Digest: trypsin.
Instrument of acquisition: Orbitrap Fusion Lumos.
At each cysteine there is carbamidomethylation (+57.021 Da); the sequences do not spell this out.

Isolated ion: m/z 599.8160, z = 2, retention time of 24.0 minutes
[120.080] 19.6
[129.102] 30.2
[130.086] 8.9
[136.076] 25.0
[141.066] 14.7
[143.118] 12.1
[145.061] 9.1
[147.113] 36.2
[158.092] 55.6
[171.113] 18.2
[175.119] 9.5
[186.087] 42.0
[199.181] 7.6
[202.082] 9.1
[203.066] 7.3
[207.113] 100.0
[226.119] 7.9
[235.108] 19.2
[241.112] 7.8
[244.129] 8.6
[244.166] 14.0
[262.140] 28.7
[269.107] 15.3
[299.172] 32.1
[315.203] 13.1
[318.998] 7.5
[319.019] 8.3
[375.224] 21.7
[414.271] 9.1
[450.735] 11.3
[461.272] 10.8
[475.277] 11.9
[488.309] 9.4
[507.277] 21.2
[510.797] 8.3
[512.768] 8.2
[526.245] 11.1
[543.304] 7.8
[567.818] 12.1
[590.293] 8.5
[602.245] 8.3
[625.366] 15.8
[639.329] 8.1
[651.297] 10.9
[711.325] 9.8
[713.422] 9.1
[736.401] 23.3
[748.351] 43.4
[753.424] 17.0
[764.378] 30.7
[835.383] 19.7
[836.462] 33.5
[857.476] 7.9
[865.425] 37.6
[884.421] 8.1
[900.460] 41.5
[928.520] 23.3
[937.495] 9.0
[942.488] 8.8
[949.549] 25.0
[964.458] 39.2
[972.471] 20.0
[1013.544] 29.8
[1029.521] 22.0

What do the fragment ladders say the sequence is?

Precursor m/z 599.8160, charge 2+, neutral mass 1197.617 Da.

y ladder from the C-terminus, baseline water + proton = 19.018:
y1 147.113: +128.095 = K
y2 262.140: +115.027 = D
y3 375.224: +113.084 = L/I
y4 488.309: +113.085 = L/I
y5 625.366: +137.057 = H
y6 753.424: +128.058 = Q
y7 900.460: +147.036 = M(+15.99)
y8 1013.544: +113.084 = L/I
Delta (MH+ - last y): 185.08 = a gap consistent with A + N, or G + Q

b ladder, starting at 1.007 for a proton, read from the N-terminus:
b2 186.087: +185.080 = a gap consistent with A + N, or G + Q
b3 299.172: +113.085 = L/I
b? 711.325: +412.153 = an unread stretch
b? 937.495: +226.170 = possibly L/I + L/I
The last b ion falls 243.12 short of MH+ minus water, which corresponds to a gap consistent with D + K, or G + W, or R + S

What the steps support is (185.080 Da)LM[Oxidation]QHLLDK; they leave the rest open. L is written for L/I.

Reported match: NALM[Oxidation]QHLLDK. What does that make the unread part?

185.080: NA, 185.080 by calculation
Peptide mass: 1197.618 Da (calculated).

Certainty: 0.99
Assignments: [(129.102, "y1-H2O"), (130.086, "y1-NH3"), (147.113, "y1"), (158.092, "a2"), (186.087, "b2"), (244.129, "y2-H2O"), (262.140, "y2"), (299.172, "b3"), (375.224, "y3"), (450.735, "y7²⁺"), (475.277, "y8-CH4SO²⁺"), (488.309, "y4"), (507.277, "y8²⁺"), (526.245, "int(LM[Oxidation]QH)"), (567.818, "p-CH4SO²⁺"), (625.366, "y5"), (711.325, "b6"), (736.401, "y6-NH3"), (753.424, "y6"), (836.462, "y7-CH4SO"), (900.460, "y7"), (937.495, "b8"), (949.549, "y8-CH4SO"), (1013.544, "y8")]